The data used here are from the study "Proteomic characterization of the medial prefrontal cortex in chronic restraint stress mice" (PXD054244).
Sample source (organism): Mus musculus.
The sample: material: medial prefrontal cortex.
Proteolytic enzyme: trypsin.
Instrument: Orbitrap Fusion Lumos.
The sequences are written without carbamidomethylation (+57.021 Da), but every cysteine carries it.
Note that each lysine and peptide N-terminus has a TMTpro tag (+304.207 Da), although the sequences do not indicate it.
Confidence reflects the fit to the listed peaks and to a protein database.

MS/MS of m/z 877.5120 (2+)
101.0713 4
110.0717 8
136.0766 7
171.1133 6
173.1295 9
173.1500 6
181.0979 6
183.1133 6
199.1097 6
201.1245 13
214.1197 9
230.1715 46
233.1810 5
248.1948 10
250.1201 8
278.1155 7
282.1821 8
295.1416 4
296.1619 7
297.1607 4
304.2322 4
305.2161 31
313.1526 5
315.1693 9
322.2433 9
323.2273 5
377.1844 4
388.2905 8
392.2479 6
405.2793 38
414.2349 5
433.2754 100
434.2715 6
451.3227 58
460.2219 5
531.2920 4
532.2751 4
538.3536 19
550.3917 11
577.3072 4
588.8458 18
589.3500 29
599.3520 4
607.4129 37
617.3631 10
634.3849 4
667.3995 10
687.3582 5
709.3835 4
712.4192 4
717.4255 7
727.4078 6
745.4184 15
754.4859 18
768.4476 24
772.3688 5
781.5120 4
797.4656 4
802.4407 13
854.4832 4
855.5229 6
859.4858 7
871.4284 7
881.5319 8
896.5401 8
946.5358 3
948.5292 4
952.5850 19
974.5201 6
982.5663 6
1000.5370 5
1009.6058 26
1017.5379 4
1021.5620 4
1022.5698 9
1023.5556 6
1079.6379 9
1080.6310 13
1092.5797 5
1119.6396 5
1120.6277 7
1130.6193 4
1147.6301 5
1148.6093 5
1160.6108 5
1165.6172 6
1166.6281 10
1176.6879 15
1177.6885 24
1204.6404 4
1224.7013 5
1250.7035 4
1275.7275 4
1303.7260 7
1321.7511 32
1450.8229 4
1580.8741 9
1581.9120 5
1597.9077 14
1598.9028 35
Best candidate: QPSQGPTFGVK (0.99)
PTMs: only the fixed ones | Monoisotopic mass: 1753.0020 Da | Error: +4.3 ppm | Matched intensity: 43% | Bonds covered: 10 of 10 | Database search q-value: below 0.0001 | Source protein: Monofunctional C1-tetrahydrofolate synthase, mitochondrial (Mthfd1l, Q3V3R1) | Location: 453-463 | Protein's organism: Mus musculus | Residues whose order the peaks leave open: none
Fragment assignments:
101.0713  Q immonium
295.1416  internal PSQ-H2O
305.2161  intact tag
313.1526  internal PSQ
405.2793  a1
433.2754  b1
451.3227  y1
550.3917  y2
599.3520  b3-H2O
607.4129  y3
617.3631  b3
717.4255  a4
727.4078  b4-H2O
745.4184  b4
754.4859  y4
802.4407  b5
855.5229  y5
952.5850  y6
1000.5370  b7
1009.6058  y7
1119.6396  y8-H2O
1120.6277  y8-NH3
1204.6404  b9
1224.7013  y9
1303.7260  y10-H2O
1321.7511  y10